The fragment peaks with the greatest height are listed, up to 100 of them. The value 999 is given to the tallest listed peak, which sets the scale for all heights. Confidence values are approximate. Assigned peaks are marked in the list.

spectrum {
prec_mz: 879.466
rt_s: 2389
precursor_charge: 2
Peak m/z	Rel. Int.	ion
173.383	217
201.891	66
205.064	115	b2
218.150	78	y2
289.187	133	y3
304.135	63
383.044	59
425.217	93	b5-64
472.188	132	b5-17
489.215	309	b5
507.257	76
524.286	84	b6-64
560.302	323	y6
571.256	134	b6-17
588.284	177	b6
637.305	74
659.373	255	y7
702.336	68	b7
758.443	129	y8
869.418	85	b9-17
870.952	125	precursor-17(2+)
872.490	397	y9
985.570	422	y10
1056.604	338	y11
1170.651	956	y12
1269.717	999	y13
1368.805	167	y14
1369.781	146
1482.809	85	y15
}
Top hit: GM(ox)ANVVNALNVVGDVAAK (confidence 99%)
Modified residues: oxidation on M2
Monoisotopic mass: 1756.9142 Da
Explained intensity: 89%
Source protein: Ribose-phosphate pyrophosphokinase (prs, A0A0D8FVT9)
Measured neutral mass: 1756.917 Da
Order not fixed by the main ion series: G1-M2, G13-V15, A17-K18

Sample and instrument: Biological source: Ferrimicrobium acidiphilum DSM 19497. The study asks which respiratory proteins let the acidophilic actinobacterium Ferrimicrobium acidiphilum oxidise extracellular ferrous iron, combining in situ absorbance kinetics on intact cells with genomic and proteomic analysis. For the proteome, a single cell pellet was digested and fractionated offline into 12 fractions, each analysed by LC-MS/MS. Experimental condition: strain: DSM 19497; material: cells. Proteins were digested with trypsin. The measurements used Orbitrap Fusion as the mass spectrometer and HCD for fragmentation.